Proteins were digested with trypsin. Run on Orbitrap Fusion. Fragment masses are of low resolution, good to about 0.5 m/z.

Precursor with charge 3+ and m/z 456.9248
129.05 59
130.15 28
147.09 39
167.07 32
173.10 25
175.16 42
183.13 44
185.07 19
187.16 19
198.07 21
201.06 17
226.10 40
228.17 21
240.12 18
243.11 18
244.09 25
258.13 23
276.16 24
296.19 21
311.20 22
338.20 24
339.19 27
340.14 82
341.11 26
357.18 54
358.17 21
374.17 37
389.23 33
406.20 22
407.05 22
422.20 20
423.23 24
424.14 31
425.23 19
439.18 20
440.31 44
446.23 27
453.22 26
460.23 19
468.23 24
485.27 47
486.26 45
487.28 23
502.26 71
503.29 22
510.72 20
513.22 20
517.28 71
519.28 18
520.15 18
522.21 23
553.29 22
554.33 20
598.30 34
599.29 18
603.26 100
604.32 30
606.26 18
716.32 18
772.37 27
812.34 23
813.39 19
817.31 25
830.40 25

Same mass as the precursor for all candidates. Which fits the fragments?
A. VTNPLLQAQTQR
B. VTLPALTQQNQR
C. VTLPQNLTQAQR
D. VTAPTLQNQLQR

Answer: C

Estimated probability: 99%
Matched peaks:
- a2, 173.10
- y1, 175.16
- b2-H2O, 183.13
- b2, 201.06
- b3-H2O, 296.19
- y3, 374.17
- y4, 502.26
- y4+i, 503.29
- b11(2+), 598.30
- y5, 603.26
- y5+i, 604.32
- y6, 716.32
- y7, 830.40